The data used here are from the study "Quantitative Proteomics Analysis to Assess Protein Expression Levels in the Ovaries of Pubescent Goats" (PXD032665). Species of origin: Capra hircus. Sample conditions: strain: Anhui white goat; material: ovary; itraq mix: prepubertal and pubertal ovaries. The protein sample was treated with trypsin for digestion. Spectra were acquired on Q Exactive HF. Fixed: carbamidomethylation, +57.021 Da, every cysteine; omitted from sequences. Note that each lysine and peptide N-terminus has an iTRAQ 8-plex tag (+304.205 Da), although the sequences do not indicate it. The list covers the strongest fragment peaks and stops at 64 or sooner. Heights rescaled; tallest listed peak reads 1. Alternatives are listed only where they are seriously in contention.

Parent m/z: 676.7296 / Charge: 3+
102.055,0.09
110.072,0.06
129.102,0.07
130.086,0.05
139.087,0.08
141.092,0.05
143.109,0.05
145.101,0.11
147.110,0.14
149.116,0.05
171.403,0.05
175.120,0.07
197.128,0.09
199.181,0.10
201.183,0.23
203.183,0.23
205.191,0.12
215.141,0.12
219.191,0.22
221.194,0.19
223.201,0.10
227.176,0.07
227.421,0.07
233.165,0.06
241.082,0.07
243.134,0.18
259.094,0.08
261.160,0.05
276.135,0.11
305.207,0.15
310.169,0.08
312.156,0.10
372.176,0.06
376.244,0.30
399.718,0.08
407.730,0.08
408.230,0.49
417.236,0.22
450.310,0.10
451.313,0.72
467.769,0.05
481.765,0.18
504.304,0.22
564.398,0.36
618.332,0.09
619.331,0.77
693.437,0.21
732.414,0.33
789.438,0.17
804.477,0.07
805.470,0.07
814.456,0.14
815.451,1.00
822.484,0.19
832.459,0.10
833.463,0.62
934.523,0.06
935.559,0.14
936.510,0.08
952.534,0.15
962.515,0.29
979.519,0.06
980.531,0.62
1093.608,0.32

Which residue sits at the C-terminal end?
That is lysine (K).

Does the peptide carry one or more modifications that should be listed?
None to report.

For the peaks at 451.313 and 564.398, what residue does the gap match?
The step is 113.085; leucine or isoleucine (L/I) has residue mass 113.084 and matches it.

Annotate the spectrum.
451.313: y1
564.398: y2
693.437: y3
822.484: y4
935.559: y5
376.244: b1
504.304: b2
619.331: b3
732.414: b4
833.463: b5
980.531: b6
1093.608: b7
804.477: y4-H2O
815.451: b5-H2O
962.515: b6-H2O
805.470: a5
952.534: a6
199.181: int(LL-CO)
227.176: int(LL)
372.176: int(LEE)
102.055: imm E

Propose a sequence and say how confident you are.
AQDLTFLLEELK 0.99

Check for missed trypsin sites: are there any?
No, none.

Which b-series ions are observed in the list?
b1, b2, b3, b4, b5, b6 and b7.

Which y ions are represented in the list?
y1, y2, y3, y4 and y5.